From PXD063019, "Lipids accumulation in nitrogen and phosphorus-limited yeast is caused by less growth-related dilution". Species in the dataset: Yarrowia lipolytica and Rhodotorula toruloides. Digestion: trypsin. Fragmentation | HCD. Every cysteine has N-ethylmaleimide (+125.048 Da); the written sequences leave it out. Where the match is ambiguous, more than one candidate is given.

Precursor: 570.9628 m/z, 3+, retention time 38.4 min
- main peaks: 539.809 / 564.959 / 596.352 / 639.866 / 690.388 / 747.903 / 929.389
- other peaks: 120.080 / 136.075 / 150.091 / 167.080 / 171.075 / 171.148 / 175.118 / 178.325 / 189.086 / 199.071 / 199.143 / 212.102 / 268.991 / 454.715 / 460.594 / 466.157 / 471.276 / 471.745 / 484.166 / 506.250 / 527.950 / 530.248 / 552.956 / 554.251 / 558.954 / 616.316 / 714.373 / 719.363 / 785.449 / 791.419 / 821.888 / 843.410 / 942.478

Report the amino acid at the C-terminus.
Arginine, R.

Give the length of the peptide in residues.
It contains 15 residues.

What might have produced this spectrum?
{"ESDTSLHRPALESLR": "99%"}

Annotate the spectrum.
precursor-H2O³⁺: 564.959
y9²⁺: 539.809
y11²⁺: 639.866
y13²⁺: 747.903
y12²⁺: 690.388
y10²⁺: 596.352
y14²⁺: 791.419
y8²⁺: 471.276
y7: 785.449
y12³⁺: 460.594
y1: 175.118
y14³⁺: 527.950
b2-H2O: 199.071
b8-H2O²⁺: 454.715
a2: 189.086